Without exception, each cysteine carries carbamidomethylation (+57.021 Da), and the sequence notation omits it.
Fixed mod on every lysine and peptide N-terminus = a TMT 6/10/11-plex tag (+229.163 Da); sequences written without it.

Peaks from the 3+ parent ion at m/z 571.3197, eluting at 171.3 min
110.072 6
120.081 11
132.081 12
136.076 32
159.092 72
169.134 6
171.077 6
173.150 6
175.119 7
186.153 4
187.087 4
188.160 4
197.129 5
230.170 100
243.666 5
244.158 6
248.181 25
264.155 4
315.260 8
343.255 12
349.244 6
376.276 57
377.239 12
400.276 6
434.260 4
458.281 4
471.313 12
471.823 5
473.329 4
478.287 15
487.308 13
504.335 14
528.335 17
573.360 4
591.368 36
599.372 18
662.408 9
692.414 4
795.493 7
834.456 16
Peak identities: [(120.081, "imm(F)"), (159.092, "imm(W)"), (230.170, "cleaved tag"), (244.158, "y2-NH3 2+"), (349.244, "a1"), (376.276, "y1"), (377.239, "b1"), (478.287, "b2"), (487.308, "y2-NH3"), (504.335, "y2"), (573.360, "b3-H2O"), (591.368, "b3"), (662.408, "b4"), (692.414, "y4"), (834.456, "b6")]
Assignment: FTLAGDWTSQK
Estimated confidence: 0.99
Formula: C73[13C]8H124N16[15N]2O22
Theoretical neutral mass: 1710.9347 Da
Mass error: +1.5 ppm
Share of listed intensity explained: 63%
Backbone bonds with an ion: 8 of 10
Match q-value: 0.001
Protein match: Amine oxidase (EHUX00137_LOCUS34661, A0A7S3WW15)
Taxon: Emiliania huxleyi
Order not fixed by the main ion series: G5-D6, T8-S9

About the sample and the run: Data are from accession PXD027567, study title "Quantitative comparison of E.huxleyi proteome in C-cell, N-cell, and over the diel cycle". The sample under study is from Emiliania huxleyi. The proteins had been digested by trypsin. For these measurements the instrument was Q Exactive HF and fragmentation was done by HCD.